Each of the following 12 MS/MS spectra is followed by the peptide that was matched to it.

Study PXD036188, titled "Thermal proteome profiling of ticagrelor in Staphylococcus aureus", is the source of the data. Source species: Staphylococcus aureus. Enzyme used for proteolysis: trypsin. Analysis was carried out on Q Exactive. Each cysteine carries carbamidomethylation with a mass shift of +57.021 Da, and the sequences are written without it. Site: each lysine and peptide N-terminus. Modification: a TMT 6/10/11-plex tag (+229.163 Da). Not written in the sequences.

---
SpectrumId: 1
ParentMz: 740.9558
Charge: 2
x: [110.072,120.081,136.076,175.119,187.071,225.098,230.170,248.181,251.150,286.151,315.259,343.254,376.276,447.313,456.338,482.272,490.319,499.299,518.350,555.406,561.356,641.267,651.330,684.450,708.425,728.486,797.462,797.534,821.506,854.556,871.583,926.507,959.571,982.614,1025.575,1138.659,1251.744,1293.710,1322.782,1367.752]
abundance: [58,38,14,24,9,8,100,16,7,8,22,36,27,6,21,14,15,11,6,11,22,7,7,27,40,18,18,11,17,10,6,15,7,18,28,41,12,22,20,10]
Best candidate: IIVEIGQPVQR [99%]
Marked peaks:
175.119 → y1
499.299 → y4
797.462 → y7
926.507 → y8
1025.575 → y9
1138.659 → y10
343.254 → b1
456.338 → b2
555.406 → b3
684.450 → b4
797.534 → b5
854.556 → b6
982.614 → b7
286.151 → y2-NH3
482.272 → y4-NH3
315.259 → a1
230.170 → whole tag

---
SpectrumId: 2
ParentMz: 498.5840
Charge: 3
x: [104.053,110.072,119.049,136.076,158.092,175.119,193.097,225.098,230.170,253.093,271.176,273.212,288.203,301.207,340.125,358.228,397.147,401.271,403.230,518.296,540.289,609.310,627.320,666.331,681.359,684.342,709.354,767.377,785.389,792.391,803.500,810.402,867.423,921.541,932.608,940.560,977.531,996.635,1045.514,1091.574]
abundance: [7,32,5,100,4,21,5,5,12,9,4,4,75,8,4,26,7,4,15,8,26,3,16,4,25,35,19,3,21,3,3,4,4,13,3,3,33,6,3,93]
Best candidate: AGMGYTGSHDLR [99%]
Marked peaks:
175.119 → y1
288.203 → y2
403.230 → y3
540.289 → y4
627.320 → y5
684.342 → y6
785.389 → y7
301.207 → b1
358.228 → b2
709.354 → b5
810.402 → b6
867.423 → b7
158.092 → y1-NH3
271.176 → y2-NH3
609.310 → y5-H2O
666.331 → y6-H2O
767.377 → y7-H2O
792.391 → b6-H2O
273.212 → a1
681.359 → a5
225.098 → internal SH
253.093 → internal HD
340.125 → internal SHD
397.147 → internal GSHD
104.053 → imm. M
110.072 → imm. H
136.076 → imm. Y
230.170 → whole tag

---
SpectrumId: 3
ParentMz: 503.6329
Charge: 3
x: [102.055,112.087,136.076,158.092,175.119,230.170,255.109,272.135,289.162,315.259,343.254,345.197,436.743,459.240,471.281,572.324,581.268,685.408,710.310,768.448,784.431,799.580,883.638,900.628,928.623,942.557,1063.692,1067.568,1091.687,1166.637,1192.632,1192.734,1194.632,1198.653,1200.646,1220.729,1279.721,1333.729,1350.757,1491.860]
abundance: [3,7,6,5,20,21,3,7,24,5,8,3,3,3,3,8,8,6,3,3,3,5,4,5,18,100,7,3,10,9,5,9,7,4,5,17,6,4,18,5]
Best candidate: IVKEYENR [99%]
Marked peaks:
175.119 → y1
289.162 → y2
581.268 → y4
710.310 → y5
1067.568 → y6
1166.637 → y7
343.254 → b1
799.580 → b3
928.623 → b4
1091.687 → b5
1220.729 → b6
158.092 → y1-NH3
272.135 → y2-NH3
315.259 → a1
900.628 → a4
1063.692 → a5
1192.734 → a6
102.055 → imm. E
112.087 → imm. R-NH3
136.076 → imm. Y
230.170 → whole tag

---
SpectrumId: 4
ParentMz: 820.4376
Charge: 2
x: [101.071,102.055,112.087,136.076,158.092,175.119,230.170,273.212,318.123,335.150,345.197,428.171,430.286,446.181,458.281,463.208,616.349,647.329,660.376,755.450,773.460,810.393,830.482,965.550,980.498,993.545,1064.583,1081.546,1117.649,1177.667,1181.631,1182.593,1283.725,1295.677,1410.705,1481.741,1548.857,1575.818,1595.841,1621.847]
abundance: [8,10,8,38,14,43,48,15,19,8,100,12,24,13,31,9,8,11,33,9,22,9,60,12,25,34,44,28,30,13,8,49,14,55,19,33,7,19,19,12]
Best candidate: DITTLGYAIQCR [99%]
Marked peaks:
175.119 → y1
335.150 → y2
463.208 → y3
647.329 → y5
810.393 → y6
980.498 → y8
1081.546 → y9
1182.593 → y10
1295.677 → y11
345.197 → b1
458.281 → b2
660.376 → b4
773.460 → b5
830.482 → b6
993.545 → b7
1064.583 → b8
1177.667 → b9
158.092 → y1-NH3
318.123 → y2-NH3
446.181 → y3-NH3
755.450 → b5-H2O
430.286 → a2
965.550 → a7
101.071 → imm. Q
112.087 → imm. R-NH3
136.076 → imm. Y
230.170 → whole tag

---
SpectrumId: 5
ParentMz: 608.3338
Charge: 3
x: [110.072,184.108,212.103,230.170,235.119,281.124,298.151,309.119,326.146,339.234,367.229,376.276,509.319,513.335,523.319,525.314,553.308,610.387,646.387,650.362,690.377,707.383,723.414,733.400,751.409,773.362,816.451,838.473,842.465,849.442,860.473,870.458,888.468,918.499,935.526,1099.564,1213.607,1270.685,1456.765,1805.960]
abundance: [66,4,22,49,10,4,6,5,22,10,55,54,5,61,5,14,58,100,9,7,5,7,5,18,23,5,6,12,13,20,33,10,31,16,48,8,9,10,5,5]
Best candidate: HWPTHPNNPHK [99%]
Marked peaks:
376.276 → y1
513.335 → y2
610.387 → y3
838.473 → y5
935.526 → y6
1270.685 → y9
1456.765 → y10
367.229 → b1
553.308 → b2
650.362 → b3
751.409 → b4
888.468 → b5
1099.564 → b7
1213.607 → b8
918.499 → y6-NH3
733.400 → b4-H2O
870.458 → b5-H2O
339.234 → a1
525.314 → a2
723.414 → a4
860.473 → a5
184.108 → internal PN-CO
212.103 → internal PN
235.119 → internal HP
326.146 → internal PNN
110.072 → imm. H
230.170 → whole tag

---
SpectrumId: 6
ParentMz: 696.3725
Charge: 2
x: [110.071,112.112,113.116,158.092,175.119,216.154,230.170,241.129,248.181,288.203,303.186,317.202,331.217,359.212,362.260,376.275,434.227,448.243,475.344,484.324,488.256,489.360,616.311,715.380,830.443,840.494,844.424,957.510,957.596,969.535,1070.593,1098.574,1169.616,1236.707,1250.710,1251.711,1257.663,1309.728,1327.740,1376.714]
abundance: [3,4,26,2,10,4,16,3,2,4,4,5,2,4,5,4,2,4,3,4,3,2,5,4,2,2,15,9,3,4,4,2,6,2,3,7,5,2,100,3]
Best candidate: EEQVELLM(+15.99)R [99%]
Marked peaks:
175.119 → y1
359.212 → b1
488.256 → b2
616.311 → b3
715.380 → b4
844.424 → b5
957.510 → b6
1070.593 → b7
158.092 → y1-NH3
484.324 → y4-CH4SO
840.494 → y7-CH4SO
969.535 → y8-CH4SO
331.217 → a1
230.170 → whole tag

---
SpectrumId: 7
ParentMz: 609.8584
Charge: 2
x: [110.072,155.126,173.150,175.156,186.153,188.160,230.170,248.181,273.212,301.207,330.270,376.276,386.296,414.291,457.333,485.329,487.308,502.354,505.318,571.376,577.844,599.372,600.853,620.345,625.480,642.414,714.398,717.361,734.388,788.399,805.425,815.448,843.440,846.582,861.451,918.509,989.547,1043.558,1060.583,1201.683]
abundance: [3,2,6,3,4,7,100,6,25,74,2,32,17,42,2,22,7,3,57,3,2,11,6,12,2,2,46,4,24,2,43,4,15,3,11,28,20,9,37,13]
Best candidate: AIANDEK [99%]
Marked peaks:
376.276 → y1
505.318 → y2
620.345 → y3
734.388 → y4
805.425 → y5
918.509 → y6
301.207 → b1
414.291 → b2
485.329 → b3
599.372 → b4
714.398 → b5
843.440 → b6
487.308 → y2-H2O
717.361 → y4-NH3
788.399 → y5-NH3
273.212 → a1
386.296 → a2
457.333 → a3
571.376 → a4
815.448 → a6
600.853 → prec-H2O++
230.170 → whole tag

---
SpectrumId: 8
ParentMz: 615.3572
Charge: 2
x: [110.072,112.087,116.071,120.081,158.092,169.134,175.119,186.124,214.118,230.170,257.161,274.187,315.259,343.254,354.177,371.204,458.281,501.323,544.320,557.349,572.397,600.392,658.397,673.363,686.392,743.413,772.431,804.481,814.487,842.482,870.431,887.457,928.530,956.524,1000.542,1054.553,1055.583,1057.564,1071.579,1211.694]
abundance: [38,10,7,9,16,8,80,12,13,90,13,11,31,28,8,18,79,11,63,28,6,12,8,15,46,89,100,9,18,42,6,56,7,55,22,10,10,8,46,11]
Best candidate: IDVEGVNVR [99%]
Marked peaks:
175.119 → y1
274.187 → y2
544.320 → y5
673.363 → y6
772.431 → y7
887.457 → y8
343.254 → b1
458.281 → b2
557.349 → b3
686.392 → b4
743.413 → b5
842.482 → b6
956.524 → b7
158.092 → y1-NH3
257.161 → y2-NH3
371.204 → y3-NH3
870.431 → y8-NH3
315.259 → a1
658.397 → a4
814.487 → a6
928.530 → a7
186.124 → internal VN-CO
214.118 → internal VN
112.087 → imm. R-NH3
230.170 → whole tag

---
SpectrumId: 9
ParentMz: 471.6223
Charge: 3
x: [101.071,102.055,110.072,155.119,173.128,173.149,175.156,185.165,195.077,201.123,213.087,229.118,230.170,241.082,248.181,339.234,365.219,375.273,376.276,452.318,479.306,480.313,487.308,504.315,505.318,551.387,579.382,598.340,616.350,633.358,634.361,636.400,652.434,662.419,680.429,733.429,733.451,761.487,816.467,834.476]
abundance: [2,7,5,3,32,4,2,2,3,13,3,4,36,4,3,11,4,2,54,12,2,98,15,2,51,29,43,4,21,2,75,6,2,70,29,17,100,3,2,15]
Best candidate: HLVTVEEK [99%]
Marked peaks:
376.276 → y1
505.318 → y2
634.361 → y3
733.429 → y4
834.476 → y5
480.313 → b2
579.382 → b3
680.429 → b4
487.308 → y2-H2O
616.350 → y3-H2O
816.467 → y5-H2O
662.419 → b4-H2O
761.487 → b5-H2O
339.234 → a1
452.318 → a2
551.387 → a3
652.434 → a4
173.128 → internal VT-CO
201.123 → internal VT
229.118 → internal VE
102.055 → imm. E
110.072 → imm. H
230.170 → whole tag

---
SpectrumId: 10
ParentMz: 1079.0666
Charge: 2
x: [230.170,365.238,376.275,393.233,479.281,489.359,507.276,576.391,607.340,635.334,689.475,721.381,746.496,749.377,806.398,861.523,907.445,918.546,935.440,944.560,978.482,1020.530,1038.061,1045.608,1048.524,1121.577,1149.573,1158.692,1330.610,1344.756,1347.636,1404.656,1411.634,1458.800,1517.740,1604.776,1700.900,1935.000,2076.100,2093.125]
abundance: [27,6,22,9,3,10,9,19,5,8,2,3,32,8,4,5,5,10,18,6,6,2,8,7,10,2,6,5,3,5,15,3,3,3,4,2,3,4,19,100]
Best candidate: YNQNGELTM(+15.99)DGISLK [99%]
Marked peaks:
376.275 → y1
489.359 → y2
576.391 → y3
689.475 → y4
746.496 → y5
861.523 → y6
393.233 → b1
507.276 → b2
635.334 → b3
749.377 → b4
806.398 → b5
935.440 → b6
1048.524 → b7
1149.573 → b8
1411.634 → b10
944.560 → y7-CH4SO
1045.608 → y8-CH4SO
1158.692 → y9-CH4SO
1344.756 → y11-CH4SO
1458.800 → y12-CH4SO
1700.900 → y14-CH4SO
1347.636 → b10-CH4SO
1404.656 → b11-CH4SO
1517.740 → b12-CH4SO
1604.776 → b13-CH4SO
365.238 → a1
479.281 → a2
607.340 → a3
721.381 → a4
907.445 → a6
1020.530 → a7
1121.577 → a8
230.170 → whole tag

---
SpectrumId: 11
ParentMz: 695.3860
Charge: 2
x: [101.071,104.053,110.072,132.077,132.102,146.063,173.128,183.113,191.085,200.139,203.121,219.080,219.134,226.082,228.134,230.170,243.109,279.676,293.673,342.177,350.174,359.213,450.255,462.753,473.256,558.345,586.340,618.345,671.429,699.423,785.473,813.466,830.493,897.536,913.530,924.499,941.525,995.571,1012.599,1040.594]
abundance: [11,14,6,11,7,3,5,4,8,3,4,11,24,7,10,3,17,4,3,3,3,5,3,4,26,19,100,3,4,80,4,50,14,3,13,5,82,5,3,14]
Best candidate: ENILNQVMSL [99%]
Marked peaks:
132.102 → y1
219.134 → y2
350.174 → y3
359.213 → b1
473.256 → b2
586.340 → b3
699.423 → b4
813.466 → b5
941.525 → b6
1040.594 → b7
924.499 → b6-NH3
558.345 → a3
671.429 → a4
785.473 → a5
913.530 → a6
1012.599 → a7
191.085 → internal MS-CO
200.139 → internal NI-CO
219.080 → internal MS
228.134 → internal NI
243.109 → internal NQ
342.177 → internal NQV
101.071 → imm. Q
104.053 → imm. M
230.170 → whole tag

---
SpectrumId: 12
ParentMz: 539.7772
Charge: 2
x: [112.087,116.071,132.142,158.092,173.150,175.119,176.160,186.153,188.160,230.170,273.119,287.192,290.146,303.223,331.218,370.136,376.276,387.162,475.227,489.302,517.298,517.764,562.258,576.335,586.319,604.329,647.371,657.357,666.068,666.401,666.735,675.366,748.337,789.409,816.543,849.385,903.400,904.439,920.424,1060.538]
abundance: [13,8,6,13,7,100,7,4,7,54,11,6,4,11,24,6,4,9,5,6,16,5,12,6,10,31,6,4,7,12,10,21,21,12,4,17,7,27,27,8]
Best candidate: TWSANDR [99%]
Marked peaks:
175.119 → y1
290.146 → y2
475.227 → y4
562.258 → y5
748.337 → y6
331.218 → b1
517.298 → b2
604.329 → b3
675.366 → b4
789.409 → b5
904.439 → b6
158.092 → y1-NH3
273.119 → y2-NH3
387.162 → y3-NH3
586.319 → b3-H2O
657.357 → b4-H2O
303.223 → a1
489.302 → a2
576.335 → a3
647.371 → a4
112.087 → imm. R-NH3
230.170 → whole tag